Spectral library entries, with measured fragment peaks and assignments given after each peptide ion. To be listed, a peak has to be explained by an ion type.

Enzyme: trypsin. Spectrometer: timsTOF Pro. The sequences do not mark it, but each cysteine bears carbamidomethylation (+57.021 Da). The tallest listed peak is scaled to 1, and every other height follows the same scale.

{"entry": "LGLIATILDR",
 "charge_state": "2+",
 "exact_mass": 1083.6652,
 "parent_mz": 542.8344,
 "mz": [284.192, 290.140, 386.204, 399.257, 403.223, 499.280, 516.305, 617.354, 670.383, 671.366, 688.393, 783.471, 784.460, 801.475, 896.549, 914.552, 954.569, 971.579],
 "intensity": [0.12, 0.03, 0.05, 0.02, 0.02, 0.03, 0.07, 0.27, 0.02, 0.03, 1.00, 0.03, 0.03, 0.42, 0.02, 0.05, 0.02, 0.22],
 "annotation": ["b3", "y2", "y3-NH3", "internal LIAT", "y3", "y4-NH3", "y4", "y5", "y6-H2O", "y6-NH3", "y6", "y7-H2O", "y7-NH3", "y7", "y8-H2O", "y8", "y9-NH3", "y9"]}
Reliability: 99%

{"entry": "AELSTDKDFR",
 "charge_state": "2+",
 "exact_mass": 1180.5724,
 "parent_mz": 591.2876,
 "mz": [322.184, 391.192, 401.198, 434.706, 437.211, 482.238, 546.774, 548.267, 565.300, 680.319, 781.389, 851.380, 860.386, 868.406, 981.494],
 "intensity": [0.79, 0.28, 0.09, 0.36, 0.48, 0.11, 0.19, 0.10, 0.62, 0.23, 0.09, 0.11, 0.44, 1.00, 0.88],
 "annotation": ["y2", "y6(2+)", "b4", "y7(2+)", "y3", "y8-H2O(2+)", "y9-H2O(2+)", "y4-NH3", "y4", "y5", "y6", "y7-NH3", "b8", "y7", "y8"]}
Reliability: 99%